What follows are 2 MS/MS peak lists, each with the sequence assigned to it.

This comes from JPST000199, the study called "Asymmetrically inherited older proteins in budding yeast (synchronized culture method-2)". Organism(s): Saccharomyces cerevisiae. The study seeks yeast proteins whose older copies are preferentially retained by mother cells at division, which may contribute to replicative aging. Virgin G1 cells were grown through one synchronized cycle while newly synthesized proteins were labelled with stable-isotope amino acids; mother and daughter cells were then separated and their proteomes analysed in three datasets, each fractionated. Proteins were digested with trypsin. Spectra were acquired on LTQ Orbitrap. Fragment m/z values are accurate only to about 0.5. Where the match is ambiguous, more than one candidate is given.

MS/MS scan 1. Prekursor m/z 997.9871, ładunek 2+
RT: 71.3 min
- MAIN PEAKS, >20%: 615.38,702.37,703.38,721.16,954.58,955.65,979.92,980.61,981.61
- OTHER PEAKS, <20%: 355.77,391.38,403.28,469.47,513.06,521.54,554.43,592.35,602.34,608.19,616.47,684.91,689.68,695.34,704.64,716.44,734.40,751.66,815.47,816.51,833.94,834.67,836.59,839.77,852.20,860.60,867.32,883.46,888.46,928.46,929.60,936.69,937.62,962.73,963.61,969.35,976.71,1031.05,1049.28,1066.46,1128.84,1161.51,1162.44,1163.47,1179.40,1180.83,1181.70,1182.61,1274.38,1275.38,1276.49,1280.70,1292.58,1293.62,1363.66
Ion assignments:
  403.28 y5
  615.38 y7 +PD
  702.37 y8 +S
  815.47 y9 +I
  928.46 y10 +I
  1066.46 b9
  1292.58 b11 +II
  602.34 b5-H2O
  734.40 b6-NH3
  1161.51 b10-H2O
  592.35 a5
  616.47 y7 iso1
  816.51 y9 iso1
  1293.62 b11 iso1
Peptide call: ENVNYMDSIIISPDAGGAK as its M+1 isotope (0.90)

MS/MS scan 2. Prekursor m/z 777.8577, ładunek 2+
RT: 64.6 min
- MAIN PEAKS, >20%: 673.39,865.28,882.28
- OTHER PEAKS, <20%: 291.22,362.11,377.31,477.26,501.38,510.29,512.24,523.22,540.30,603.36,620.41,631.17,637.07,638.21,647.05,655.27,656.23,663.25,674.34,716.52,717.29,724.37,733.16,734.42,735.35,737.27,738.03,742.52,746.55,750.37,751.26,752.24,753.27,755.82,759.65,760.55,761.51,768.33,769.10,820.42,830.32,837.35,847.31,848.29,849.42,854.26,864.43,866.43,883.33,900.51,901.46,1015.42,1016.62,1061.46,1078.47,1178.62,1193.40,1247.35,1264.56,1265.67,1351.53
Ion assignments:
  291.22 y3 +SGK
  362.11 y4 +A
  477.26 y5 +D
  673.39 y7 +PV
  900.51 y9 +NI
  1015.42 y10 +D
  1178.62 y11 +Y
  647.05 y12++ +N
  540.30 b4
  655.27 b5 +D
  882.28 b7 +NI
  1078.47 b9 +PV
  1193.40 b10 +D
  1264.56 b11 +A
  1351.53 b12 +S
  523.22 b4-NH3
  638.21 b5-NH3
  752.24 b6-NH3
  864.43 b7-H2O
  865.28 b7-NH3
  1061.46 b9-NH3
  512.24 a4
  656.23 b5 iso1
  674.34 y7 iso1
  753.27 b6-NH3 iso1
  866.43 b7-NH3 iso1
  883.33 b7 iso1
  901.46 y9 iso1
  1016.62 y10 iso1
  1265.67 b11 iso1
Peptide call: FDNYDNIPVDASGK (0.99)